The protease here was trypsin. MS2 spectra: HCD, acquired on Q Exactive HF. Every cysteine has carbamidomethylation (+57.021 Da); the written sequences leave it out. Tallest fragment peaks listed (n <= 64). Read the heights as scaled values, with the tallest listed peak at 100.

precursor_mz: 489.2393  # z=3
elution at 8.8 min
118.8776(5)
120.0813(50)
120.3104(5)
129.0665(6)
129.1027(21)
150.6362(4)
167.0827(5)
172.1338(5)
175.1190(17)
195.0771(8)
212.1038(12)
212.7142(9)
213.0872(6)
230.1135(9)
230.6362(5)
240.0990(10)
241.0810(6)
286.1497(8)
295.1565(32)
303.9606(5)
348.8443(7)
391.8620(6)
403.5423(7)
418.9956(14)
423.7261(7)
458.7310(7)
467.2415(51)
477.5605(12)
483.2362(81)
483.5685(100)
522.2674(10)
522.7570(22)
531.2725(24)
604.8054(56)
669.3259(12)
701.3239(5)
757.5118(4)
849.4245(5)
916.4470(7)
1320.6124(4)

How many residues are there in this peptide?
Residue count: 11.

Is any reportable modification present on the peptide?
Negative.

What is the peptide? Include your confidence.
QEFQSKEERER (confidence 0.99)

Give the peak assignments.
483.5685,parent-NH3 3+
483.2362,parent-H2O 3+
604.8054,y9 2+
467.2415,y7 2+
120.0813,F immonium
295.1565,y4 2+
531.2725,y8 2+
522.7570,y8-NH3 2+
175.1190,y1
669.3259,y10 2+
240.0990,b2-H2O
522.2674,y8-H2O 2+
230.1135,a2
286.1497,y2-H2O
403.5423,y9 3+
423.7261,y6 2+
916.4470,y7-NH3
458.7310,y7-NH3 2+
241.0810,b2-NH3
230.6362,y3 2+
701.3239,y5-NH3
1320.6124,y10-NH3